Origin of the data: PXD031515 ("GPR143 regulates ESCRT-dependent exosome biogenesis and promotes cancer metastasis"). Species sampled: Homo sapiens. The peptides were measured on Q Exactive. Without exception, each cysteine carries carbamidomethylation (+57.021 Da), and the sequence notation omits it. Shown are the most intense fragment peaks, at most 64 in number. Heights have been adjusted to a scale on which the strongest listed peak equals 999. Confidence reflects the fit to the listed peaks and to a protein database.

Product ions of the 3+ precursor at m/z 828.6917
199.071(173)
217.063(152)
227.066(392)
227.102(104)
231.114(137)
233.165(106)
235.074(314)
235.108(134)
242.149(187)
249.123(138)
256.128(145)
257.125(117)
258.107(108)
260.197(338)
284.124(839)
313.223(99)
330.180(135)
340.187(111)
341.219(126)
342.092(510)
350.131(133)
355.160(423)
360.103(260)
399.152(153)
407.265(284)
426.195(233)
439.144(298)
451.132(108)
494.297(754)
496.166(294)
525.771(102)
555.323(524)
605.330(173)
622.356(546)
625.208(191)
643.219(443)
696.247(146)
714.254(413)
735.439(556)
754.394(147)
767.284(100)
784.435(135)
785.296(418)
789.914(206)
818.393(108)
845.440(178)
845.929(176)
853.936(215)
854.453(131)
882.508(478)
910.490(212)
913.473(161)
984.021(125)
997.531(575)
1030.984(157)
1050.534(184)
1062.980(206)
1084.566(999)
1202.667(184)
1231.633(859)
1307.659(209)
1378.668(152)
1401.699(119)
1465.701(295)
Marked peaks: 217.06: int. SM(ox)-H2O, 227.07: b2-H2O+, 235.07: int. SM(ox), 235.11: int. FS, 242.15: int. LQ, 258.11: int. GEA, 260.20: y2+, 284.12: int. PGE, 342.09: b3-H2O+, 350.13: int. FSD, 355.16: int. PGEA, 360.10: b3+, 399.15: int. DPGE, 407.27: y3+, 426.20: int. PGEAA, 439.14: b4-H2O+, 494.30: y4+, 496.17: b5-H2O+, 605.33: y5-NH3+, 622.36: y5+, 625.21: b6-H2O+, 643.22: b6+, 696.25: b7-H2O+, 714.25: b7+, 735.44: y6+, 767.28: b8-H2O+, 785.30: b8+, 882.51: y7+, 997.53: y8+, 1030.98: y19-CH4SO++, 1062.98: y19++, 1084.57: y9+, 1231.63: y10+, 1378.67: y11+, 1401.70: y12-CH4SO+, 1465.70: y12+
Peptide call: EDDPGEAASM(ox)SM(ox)FSDFLQSFLK, 99%
Molecular formula: C107H158N24O40S2 | Mass error: +1.0 ppm | Bonds covered: 15 of 21